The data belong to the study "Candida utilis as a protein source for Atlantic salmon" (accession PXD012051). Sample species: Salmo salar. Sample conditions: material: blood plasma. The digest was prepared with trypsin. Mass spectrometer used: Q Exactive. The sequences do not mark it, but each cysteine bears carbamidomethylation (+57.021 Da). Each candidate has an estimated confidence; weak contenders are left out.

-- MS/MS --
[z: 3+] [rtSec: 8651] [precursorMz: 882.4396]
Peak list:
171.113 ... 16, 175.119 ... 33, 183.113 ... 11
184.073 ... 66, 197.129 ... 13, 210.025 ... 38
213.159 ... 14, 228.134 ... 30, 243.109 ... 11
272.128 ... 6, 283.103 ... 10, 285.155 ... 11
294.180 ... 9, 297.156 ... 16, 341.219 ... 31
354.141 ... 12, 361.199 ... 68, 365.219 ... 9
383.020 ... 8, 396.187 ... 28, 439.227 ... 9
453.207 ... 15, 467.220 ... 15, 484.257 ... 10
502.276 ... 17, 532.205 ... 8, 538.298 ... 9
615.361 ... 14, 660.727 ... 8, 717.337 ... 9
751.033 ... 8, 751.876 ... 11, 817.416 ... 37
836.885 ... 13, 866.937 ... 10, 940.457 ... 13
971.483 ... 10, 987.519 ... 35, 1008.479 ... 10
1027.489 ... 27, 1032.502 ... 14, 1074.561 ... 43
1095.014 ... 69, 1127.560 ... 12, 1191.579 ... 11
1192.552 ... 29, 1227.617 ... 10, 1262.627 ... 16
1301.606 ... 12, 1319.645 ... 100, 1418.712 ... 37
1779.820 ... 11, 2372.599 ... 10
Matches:
1. GAIGNAVGLMDDLVGGMSGLSDLHAFK, probability 90%
Chemical formula: C114H185N31O37S2
Mass error: -0.7 ppm
Bond coverage: 11 of 26
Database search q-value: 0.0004
Order taken from the database: G1-A6, V7-L13, G16-M17, G19-L20, S21-D22, F26-K27
Peak assignments: 183.113 y3 2+; 228.134 int. AVG; 243.109 int. GNA; 285.155 int. IGN; 294.180 y2; 341.219 int. AVGL; 365.219 y3; 396.187 b5-NH3; 453.207 int. SDLH; 467.220 b6-NH3; 484.257 b6; 502.276 y4; 615.361 y5; 817.416 y7; 987.519 y9; 1074.561 y10; 1227.617 b13; 1262.627 y12; 1319.645 y13; 1418.712 y14